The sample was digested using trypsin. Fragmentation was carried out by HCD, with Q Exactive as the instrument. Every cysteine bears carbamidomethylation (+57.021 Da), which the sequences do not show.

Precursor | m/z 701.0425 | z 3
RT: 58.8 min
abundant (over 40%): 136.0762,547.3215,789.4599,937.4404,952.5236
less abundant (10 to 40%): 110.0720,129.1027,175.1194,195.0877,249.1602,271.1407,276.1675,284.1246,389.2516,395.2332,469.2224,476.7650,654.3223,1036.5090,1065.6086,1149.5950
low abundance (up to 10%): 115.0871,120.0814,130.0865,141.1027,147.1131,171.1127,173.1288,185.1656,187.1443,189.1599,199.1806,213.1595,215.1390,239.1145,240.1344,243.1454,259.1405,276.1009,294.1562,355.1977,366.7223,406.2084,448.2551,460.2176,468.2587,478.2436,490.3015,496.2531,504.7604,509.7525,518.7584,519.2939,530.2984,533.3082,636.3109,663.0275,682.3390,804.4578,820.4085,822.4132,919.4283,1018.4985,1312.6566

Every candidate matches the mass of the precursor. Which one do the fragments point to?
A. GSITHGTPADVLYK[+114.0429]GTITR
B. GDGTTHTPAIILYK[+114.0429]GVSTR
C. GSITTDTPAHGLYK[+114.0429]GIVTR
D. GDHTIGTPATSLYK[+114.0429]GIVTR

Option A, GSITHGTPADVLYK[+114.0429]GTITR.

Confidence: 0.99
What each peak is:
* 110.0720 = immonium H
* 136.0762 = immonium Y
* 175.1194 = y1
* 185.1656 = VL-28 internal
* 187.1443 = IT-28 internal
* 195.0877 = HG internal
* 213.1595 = VL internal
* 215.1390 = IT internal
* 239.1145 = TH internal
* 240.1344 = b3-18
* 259.1405 = y2-17
* 276.1675 = y2
* 284.1246 = PAD internal
* 389.2516 = y3
* 395.2332 = y6^2
* 406.2084 = YK[+114.0429] internal
* 460.2176 = b10-18^2
* 468.2587 = a5
* 469.2224 = b10^2
* 476.7650 = y7^2
* 478.2436 = b5-18
* 490.3015 = y4
* 496.2531 = b5
* 509.7525 = b11-18^2
* 518.7584 = b11^2
* 519.2939 = LYK[+114.0429] internal
* 530.2984 = y5-17
* 533.3082 = y8^2
* 547.3215 = y5
* 636.3109 = b7-18
* 654.3223 = b7
* 789.4599 = y6
* 822.4132 = b9
* 919.4283 = b10-18
* 937.4404 = b10
* 952.5236 = y7
* 1018.4985 = b11-18
* 1036.5090 = b11
* 1065.6086 = y8
* 1149.5950 = b12
* 1312.6566 = b13